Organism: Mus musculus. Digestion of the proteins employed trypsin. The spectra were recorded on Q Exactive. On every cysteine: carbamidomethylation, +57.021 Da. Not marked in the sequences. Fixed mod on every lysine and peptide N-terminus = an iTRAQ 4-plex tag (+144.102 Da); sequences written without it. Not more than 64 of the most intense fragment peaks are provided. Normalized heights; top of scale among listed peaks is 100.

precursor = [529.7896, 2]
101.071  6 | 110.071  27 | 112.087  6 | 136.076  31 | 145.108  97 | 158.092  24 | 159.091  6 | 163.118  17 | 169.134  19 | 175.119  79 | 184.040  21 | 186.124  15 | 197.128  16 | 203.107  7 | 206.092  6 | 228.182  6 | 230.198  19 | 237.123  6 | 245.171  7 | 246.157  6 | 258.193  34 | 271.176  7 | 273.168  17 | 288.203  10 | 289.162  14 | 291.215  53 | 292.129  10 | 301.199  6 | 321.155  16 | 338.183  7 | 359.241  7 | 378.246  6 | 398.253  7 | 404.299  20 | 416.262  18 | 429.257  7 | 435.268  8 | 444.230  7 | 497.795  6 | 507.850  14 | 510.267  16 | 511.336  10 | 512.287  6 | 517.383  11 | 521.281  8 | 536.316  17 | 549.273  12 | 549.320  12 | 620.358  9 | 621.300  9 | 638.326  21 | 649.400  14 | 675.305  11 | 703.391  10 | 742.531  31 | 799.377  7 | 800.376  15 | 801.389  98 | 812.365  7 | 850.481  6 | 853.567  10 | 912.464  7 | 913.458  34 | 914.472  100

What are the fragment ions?
175.119 [y1+], 338.183 [y2+], 510.267 [y4+], 638.326 [y5+], 801.389 [y6+], 258.193 [b1+], 549.320 [b3+], 620.358 [b4+], 158.092 [y1-NH3+], 321.155 [y2-NH3+], 621.300 [y5-NH3+], 703.391 [b5-H2O+], 230.198 [a1+], 521.281 [p-NH3++], 101.071 [Q immonium], 112.087 [R-NH3 immonium], 136.076 [Y immonium], 145.108 [whole tag]

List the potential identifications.
IYQATYR (99%)